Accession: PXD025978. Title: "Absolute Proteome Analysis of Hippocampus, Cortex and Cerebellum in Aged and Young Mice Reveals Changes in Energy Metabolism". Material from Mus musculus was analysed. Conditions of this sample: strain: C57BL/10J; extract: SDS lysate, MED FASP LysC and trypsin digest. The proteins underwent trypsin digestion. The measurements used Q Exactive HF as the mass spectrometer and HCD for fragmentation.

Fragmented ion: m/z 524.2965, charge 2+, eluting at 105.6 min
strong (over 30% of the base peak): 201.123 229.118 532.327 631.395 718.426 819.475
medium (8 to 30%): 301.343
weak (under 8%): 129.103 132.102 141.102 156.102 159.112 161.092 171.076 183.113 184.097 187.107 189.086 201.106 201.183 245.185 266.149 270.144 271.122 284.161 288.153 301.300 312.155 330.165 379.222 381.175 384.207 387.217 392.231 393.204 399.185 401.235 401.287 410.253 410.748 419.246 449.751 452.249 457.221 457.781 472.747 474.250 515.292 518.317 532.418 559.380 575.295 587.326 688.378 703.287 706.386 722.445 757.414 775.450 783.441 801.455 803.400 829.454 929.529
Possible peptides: {"DLTSVMRLL": "99%"}
PTMs: none
Monoisotopic mass: 1046.5794 Da
Error: -0.9 ppm
Matched intensity: 77%
Bonds covered: 7 of 8
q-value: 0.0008
Organism: Mus musculus
Measured neutral mass: 1046.578 Da
Specificity: one end was not made by the enzyme
Residues whose order the peaks leave open: D1-L2
What each peak is: 132.10 (y1) | 159.11 (int(SV-CO)) | 161.09 (int(TS-CO)) | 171.08 (int(TS-H2O)) | 187.11 (int(SV)) | 189.09 (int(TS)) | 201.12 (a2) | 229.12 (b2) | 245.19 (y2) | 270.14 (int(TSV-H2O)) | 288.15 (int(TSV)) | 312.16 (b3-H2O) | 330.17 (b3) | 387.22 (int(VMR)) | 393.20 (b7-H2O^2+) | 399.19 (b4-H2O) | 401.24 (y7-H2O^2+) | 401.29 (y3) | 457.78 (y8-H2O^2+) | 474.25 (int(SVMR)) | 515.29 (prec-H2O^2+) | 532.33 (y4) | 631.40 (y5) | 718.43 (y6) | 803.40 (b7) | 819.48 (y7)